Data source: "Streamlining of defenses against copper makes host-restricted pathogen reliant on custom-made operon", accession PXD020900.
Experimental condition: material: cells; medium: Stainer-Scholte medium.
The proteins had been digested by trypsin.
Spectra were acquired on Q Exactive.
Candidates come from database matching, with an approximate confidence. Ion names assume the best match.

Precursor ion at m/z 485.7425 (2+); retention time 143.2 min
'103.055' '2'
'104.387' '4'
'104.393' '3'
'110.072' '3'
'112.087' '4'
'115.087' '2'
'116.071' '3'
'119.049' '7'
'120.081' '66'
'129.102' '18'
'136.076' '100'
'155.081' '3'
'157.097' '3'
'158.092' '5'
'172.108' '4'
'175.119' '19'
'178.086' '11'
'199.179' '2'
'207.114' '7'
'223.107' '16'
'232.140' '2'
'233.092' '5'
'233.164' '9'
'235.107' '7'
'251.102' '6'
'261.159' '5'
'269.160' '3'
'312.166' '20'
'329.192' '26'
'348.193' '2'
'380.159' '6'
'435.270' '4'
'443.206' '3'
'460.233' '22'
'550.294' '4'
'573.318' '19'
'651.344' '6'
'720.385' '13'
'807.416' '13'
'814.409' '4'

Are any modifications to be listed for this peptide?
No, none to report.

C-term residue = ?
R, arginine.

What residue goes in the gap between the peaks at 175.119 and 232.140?
Difference 57.021, in line with glycine (G) (residue mass 57.021).

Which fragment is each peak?
y_1 +R (175.119), y_2 +G (232.140), y_3 +P (329.192), y_4 +M (460.233), y_5 +L (573.318), y_6 +F (720.385), y_7 +S (807.416), b_2 +YS (251.102), y_1-NH3 (158.092), y_3-NH3 (312.166), y_4-NH3 (443.206), b_2-H2O (233.092), b_3-H2O (380.159), a_2 (223.107), int. PG (155.081), int. SF-CO (207.114), int. FL-CO (233.164), int. SF (235.107), int. FL (261.159), int. SFL (348.193), imm R-NH3 (112.087), imm F (120.081), imm Y (136.076)

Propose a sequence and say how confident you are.
YSFLMPGR [firm]
Probably mixed in: GVYTDFLR (2+, m/z 485.75): b_2 (157.097), y_3 (435.270), y_4 (550.294), y_5 (651.344), y_6 (814.409)